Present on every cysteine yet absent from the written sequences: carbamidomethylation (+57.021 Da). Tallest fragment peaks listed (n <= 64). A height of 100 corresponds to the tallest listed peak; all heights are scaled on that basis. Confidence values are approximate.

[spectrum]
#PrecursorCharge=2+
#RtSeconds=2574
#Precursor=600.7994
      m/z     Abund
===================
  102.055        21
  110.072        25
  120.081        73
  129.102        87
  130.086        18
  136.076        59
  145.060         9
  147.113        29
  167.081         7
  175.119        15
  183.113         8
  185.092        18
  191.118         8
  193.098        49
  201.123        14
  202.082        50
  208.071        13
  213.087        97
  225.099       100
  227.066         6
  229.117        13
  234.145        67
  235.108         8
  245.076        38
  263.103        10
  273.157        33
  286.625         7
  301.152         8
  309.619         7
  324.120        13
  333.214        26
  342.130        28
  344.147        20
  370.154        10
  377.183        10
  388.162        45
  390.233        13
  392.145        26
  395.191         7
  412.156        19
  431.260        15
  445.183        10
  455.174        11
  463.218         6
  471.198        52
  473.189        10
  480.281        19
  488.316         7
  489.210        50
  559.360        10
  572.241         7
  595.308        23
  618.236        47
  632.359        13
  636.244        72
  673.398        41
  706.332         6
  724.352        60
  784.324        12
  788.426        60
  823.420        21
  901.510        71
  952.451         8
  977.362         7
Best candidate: GYNSFEITAAK
Reliability: probable, 90%
Alternative assignments: -
Mods: none
Molecular formula: C54H81N13O18
Bonds covered: 3 of 10
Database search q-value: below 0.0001
Protein: Flagellar filament outer layer protein FlaA (FUT82_03555, A0A0B7GZY4)
Residues whose order the peaks leave open: G1-F5, E6-I7, T8-A10
Ion assignments: 129.102 (y1-H2O), 120.081 (F immonium), 136.076 (Y immonium), 193.098 (a2), 147.113 (y1), 102.055 (E immonium), 130.086 (y1-NH3), 201.123 (y2-NH3), 390.233 (y4), 632.359 (y6)
Likely interfering peptide: SHYTM[Oxidation]PDEVEDFVSK, 3+, precursor 600.60. Ions: 225.099 (b2), 234.145 (y2), 333.214 (y3), 388.162 (b3), 480.281 (y4), 489.210 (b4), 595.308 (y5), 636.244 (b5), 724.352 (y6), 823.420 (y7), 977.362 (b8)

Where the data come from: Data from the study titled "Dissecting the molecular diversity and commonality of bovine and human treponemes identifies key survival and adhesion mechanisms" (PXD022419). enzyme=trypsin. Data acquired on Q Exactive.